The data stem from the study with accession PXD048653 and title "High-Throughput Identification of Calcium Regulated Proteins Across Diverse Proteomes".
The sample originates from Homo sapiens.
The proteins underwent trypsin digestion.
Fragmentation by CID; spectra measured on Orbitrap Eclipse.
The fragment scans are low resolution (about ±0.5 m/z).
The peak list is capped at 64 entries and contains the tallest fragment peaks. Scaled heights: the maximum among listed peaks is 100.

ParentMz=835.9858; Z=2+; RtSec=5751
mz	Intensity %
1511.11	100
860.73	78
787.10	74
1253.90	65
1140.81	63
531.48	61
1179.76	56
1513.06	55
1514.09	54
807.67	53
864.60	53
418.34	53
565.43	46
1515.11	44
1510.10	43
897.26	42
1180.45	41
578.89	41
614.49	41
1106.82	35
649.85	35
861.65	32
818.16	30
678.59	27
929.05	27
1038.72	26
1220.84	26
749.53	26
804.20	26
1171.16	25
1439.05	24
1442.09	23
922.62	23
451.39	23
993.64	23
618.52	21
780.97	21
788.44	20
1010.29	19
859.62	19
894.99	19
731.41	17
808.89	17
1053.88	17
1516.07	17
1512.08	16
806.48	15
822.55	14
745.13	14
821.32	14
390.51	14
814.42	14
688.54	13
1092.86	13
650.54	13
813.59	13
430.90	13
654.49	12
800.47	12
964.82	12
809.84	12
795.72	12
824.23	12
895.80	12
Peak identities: y1 +K[TMTpro] 451.39, y2 +N 565.43, y3 +I 678.59, y4 +E 807.67, y5 +D 922.62, y6 +M 1053.88, y7 +S 1140.81, y8 +I 1253.90, b1 +[TMTpro]-L 418.34, b2 +I 531.48, b3 +S 618.52, b4 +M 749.53, b5 +D 864.60, b6 +E 993.64, b7 +I 1106.82, b8 +N 1220.84, a1 390.51
Peptide call: [TMTpro]-LISMDEINK[TMTpro]
Probability correct: 99%
Other possibilities: none
Modified residues: a TMTpro tag on the N-terminus and a TMTpro tag on K9 | Elemental formula: C61[13C]14H129N13[15N]4O22S | Calculated monoisotopic mass: 1669.9570 Da | Explained intensity: 33% | Bond coverage: 8 of 8 | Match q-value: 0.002 | Protein: Translin-associated protein X (TSNAX, Q99598)